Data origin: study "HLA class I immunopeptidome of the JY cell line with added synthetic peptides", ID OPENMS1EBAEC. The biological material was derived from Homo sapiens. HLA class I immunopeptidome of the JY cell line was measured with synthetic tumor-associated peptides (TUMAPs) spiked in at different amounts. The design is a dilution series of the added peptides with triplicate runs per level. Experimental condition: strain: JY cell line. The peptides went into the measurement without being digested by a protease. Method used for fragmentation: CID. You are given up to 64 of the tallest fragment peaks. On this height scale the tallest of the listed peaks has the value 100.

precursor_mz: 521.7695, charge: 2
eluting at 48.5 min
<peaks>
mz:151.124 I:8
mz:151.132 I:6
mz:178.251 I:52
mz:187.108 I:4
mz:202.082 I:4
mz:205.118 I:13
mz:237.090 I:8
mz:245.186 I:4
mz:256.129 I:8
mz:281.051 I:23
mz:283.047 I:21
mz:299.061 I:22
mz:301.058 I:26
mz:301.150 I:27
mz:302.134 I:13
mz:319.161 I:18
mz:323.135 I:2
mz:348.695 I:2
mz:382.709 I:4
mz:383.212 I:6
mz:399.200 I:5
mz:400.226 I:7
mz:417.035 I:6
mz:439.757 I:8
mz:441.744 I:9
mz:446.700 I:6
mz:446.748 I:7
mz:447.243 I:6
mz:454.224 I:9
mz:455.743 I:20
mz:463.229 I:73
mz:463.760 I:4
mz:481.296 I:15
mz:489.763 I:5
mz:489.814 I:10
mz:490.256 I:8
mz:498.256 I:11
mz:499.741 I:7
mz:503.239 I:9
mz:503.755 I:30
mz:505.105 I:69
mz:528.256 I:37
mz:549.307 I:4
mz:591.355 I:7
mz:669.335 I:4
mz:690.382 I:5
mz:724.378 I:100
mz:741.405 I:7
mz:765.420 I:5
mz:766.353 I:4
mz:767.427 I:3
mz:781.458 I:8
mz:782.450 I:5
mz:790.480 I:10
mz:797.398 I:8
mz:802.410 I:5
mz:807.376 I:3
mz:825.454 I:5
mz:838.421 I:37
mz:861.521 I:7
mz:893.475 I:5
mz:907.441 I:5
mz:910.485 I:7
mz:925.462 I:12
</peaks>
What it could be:
#1 [Gln->pyro-Glu]-QPRYPVNSV (99%)
Modified residues: cyclisation to pyroglutamate on the N-terminus
Chemical formula: C47H71N13O14
Monoisotopic mass: 1041.5243 Da
Precursor mass error: +0.1 ppm
Backbone bonds with an ion: 4 of 8
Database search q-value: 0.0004
Source protein: T-complex protein 1 subunit alpha (TCP1, P17987)
Residues: 187-195
Residues whose order the peaks leave open: Q1-Y4, P5-V6
Annotation: y2 = 205.118 | y3 = 319.161 | b4 = 528.256 | b6 = 724.378 | b7 = 838.421 | b8²⁺ = 463.229 | y2-H2O = 187.108 | y3-H2O = 301.150 | y3-NH3 = 302.134 | y5-NH3 = 498.256 | b8-H2O = 907.441 | b8-H2O²⁺ = 454.224 | internal-NS = 202.082